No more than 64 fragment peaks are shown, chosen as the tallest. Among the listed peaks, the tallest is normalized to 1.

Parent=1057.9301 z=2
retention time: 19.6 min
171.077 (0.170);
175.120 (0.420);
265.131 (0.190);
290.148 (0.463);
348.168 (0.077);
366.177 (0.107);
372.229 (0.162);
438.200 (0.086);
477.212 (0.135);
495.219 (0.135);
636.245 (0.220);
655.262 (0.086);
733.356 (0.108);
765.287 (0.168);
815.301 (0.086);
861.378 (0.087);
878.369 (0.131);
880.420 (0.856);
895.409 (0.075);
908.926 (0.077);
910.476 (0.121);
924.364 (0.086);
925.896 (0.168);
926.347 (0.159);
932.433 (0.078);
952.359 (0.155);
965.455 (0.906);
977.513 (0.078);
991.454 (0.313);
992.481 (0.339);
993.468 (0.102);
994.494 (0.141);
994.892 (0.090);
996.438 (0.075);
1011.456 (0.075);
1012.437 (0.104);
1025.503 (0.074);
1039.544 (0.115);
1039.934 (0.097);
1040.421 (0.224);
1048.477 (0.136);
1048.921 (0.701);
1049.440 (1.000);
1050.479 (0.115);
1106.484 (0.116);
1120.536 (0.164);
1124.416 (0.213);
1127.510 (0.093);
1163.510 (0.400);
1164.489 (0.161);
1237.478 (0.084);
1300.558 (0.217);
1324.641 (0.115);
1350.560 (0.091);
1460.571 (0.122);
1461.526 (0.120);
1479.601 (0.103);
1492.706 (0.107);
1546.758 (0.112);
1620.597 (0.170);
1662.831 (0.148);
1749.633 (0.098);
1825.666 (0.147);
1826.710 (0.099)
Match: [+27.9949]-VHTEC[+57.0215]C[+57.0215]HGDLLEC[+57.0215]ADDR 0.90
Molecular formula: C82H127N27O33S3
Calculated monoisotopic mass: 2113.8252 Da
Mass error: +9.7 ppm
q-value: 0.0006
Source protein: Albumin (ALB, P02768)
Location: 265-281
Matched peaks:
175.12: y1
290.15: y2
636.25: y5
765.29: y6
878.37: y7
991.45: y8
1106.48: y9
1163.51: y10
1300.56: y11
1460.57: y12
1620.60: y13
1749.63: y14
265.13: b2
366.18: b3
495.22: b4
655.26: b5
952.36: b7
1237.48: b10
1350.56: b11
1479.60: b12
1825.67: b15
348.17: b3-H2O
477.21: b4-H2O
1048.92: parent-H2O++

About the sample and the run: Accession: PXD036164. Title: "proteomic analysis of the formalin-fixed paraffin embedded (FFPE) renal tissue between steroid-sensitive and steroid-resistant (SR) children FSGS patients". Organism of origin: Homo sapiens. Sample conditions: material: kidney biopsy, formalin-fixed paraffin-embedded; clinical group: focal segmental glomerulosclerosis (children). Proteins were subjected to digestion with trypsin. Mass spectrometer: Q Exactive HF. Fragmentation method: HCD.